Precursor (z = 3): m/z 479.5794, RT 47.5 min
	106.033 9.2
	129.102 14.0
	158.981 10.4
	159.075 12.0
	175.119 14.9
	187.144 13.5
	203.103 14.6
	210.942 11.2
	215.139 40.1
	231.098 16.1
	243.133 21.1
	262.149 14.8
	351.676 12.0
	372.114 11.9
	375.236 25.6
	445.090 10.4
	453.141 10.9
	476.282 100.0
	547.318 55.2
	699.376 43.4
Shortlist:
1. IETETGASTATISR, probable
Calculated mass: 1435.7155 Da | Precursor error: +0.6 ppm | Intensity explained: 68% | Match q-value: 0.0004 | Species: Bacillus subtilis | Neutral mass: 1435.716 Da | Order not fixed by the main ion series: I1-E2, T3-T9
Marked peaks:
175.119: y1
262.149: y2
375.236: y3
476.282: y4
547.318: y5
243.133: b2
215.139: a2
159.075: int(TG)
203.103: int(ET-28)
231.098: int(ET)

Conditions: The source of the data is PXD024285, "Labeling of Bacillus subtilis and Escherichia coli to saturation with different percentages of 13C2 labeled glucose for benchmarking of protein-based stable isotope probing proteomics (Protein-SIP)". Organisms in this study: Escherichia coli and Bacillus subtilis subsp. subtilis 6051-HGW. Recorded for this sample: strain: ATCC 6051; material: cells; medium: Bacillus minimal medium with glucose; treatment: glucose-2-13C labeling; dose: 0% 13C2 glucose (natural abundance). Cleaved with trypsin. Instrument: Q Exactive Plus (fragmentation by HCD).